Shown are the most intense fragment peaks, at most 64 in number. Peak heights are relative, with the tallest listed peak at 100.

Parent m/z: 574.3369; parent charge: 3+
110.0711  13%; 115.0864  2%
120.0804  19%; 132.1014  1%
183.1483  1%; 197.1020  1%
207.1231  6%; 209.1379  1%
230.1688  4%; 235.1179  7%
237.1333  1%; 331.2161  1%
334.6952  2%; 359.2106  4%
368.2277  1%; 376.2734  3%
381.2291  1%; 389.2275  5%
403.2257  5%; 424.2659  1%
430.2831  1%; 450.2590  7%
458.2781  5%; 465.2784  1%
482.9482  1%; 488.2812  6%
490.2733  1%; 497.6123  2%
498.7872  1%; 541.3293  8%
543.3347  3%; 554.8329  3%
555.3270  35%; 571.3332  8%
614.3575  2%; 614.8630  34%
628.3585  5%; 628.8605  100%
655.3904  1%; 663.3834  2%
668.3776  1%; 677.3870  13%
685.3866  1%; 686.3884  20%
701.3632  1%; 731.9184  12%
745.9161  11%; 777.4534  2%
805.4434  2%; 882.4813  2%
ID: (tmt)-EVLDGRPLFPHVL
Reliability: high, 99%
Runners-up: none in contention
Modifications: a TMT 6/10/11-plex tag on the N-terminus; Formula: C78[13C]4H130N19[15N]O20; Error: +0.8 ppm; Share of listed intensity explained: 69%; Bond coverage: 10 of 12; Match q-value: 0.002; Protein's organism: Gallus gallus; Precursor neutral mass: 1719.989 Da; Peptide ends: one end was not made by the enzyme; Residues whose order the peaks leave open: L3-D4, G5-R6
Marked peaks: imm. H at 110.0711; imm. F at 120.0804; y1 at 132.1014; int PH-CO at 207.1231; int HV-CO at 209.1379; tag ion at 230.1688; int PH at 235.1179; int HV at 237.1333; a1 at 331.2161; b1 at 359.2106; y3 at 368.2277; int GRPL at 424.2659; a2 at 430.2831; b6++ at 450.2590; b2 at 458.2781; y4 at 465.2784; b7-NH3++ at 490.2733; b7++ at 498.7872; b8++ at 555.3270; b9++ at 628.8605; b4-H2O at 668.3776; b10++ at 677.3870; b4 at 686.3884; b11++ at 745.9161; b6-NH3 at 882.4813

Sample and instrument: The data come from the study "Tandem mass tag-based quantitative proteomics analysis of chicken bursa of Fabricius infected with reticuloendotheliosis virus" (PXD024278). Sample species: Gallus gallus. Digestion of the proteins employed trypsin. The spectra come from Q Exactive Plus, and fragmentation was by HCD.